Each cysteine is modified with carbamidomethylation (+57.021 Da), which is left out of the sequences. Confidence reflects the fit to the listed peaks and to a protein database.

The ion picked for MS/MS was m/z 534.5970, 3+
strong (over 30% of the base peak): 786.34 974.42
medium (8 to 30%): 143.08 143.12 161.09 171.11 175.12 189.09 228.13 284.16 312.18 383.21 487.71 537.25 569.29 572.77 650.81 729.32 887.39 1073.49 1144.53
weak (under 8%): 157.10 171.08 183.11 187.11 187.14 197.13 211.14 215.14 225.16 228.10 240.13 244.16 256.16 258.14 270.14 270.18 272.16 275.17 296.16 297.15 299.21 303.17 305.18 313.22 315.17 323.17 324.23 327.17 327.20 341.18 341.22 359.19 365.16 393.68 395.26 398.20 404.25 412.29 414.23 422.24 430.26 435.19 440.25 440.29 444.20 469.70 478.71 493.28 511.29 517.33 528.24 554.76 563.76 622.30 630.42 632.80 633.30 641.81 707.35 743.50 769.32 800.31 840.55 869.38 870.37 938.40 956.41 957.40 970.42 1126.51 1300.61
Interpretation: STIGVAVSTGCWAHR
Conf.: 0.99
PTMs: only the fixed ones | Theoretical neutral mass: 1600.7780 Da | Precursor error: -5.5 ppm | Share of listed intensity explained: 86% | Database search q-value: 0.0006 | Order not fixed by the main ion series: S1-T2
Ions assigned: 974.42 = y8; 786.34 = y6; 887.39 = y7; 228.13 = internal GVA; 1073.49 = y9; 487.71 = y8^2; 572.77 = y10^2; 650.81 = y12^2; 1144.53 = y10; 537.25 = y9^2; 189.09 = b2; 569.29 = y4; 161.09 = a2; 284.16 = b3-H2O; 383.21 = y3; 171.11 = internal IG; 143.12 = internal IG-CO; 729.32 = y5; 175.12 = y1; 312.18 = y2; 444.20 = y7^2; 270.18 = internal IGV; 341.22 = internal IGVA; 157.10 = internal GV; 187.14 = internal TI-CO; 171.08 = b2-H2O; 327.20 = internal GVAV; 707.35 = y13^2; 359.19 = b4; 957.40 = y8-NH3; 393.68 = y6^2; 341.18 = b4-H2O; 622.30 = y11^2; 956.41 = y8-H2O; 258.14 = internal AVS; 563.76 = y10-H2O^2; 478.71 = y8-H2O^2; 440.25 = b5-H2O; 215.14 = internal TI; 1126.51 = y10-H2O; 365.16 = y5^2; 528.24 = y9-H2O^2; 641.81 = y12-H2O^2; 240.13 = internal AVS-H2O; 435.19 = y7-H2O^2; 1300.61 = y12; 197.13 = internal TI-H2O; 272.16 = internal TIG; 187.11 = internal VS; 769.32 = y6-NH3; 511.29 = b6-H2O; 869.38 = y7-H2O; 870.37 = y7-NH3

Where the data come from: The proteins were cleaved with trypsin. MS instrument: Orbitrap Fusion Lumos | fragmentation: HCD.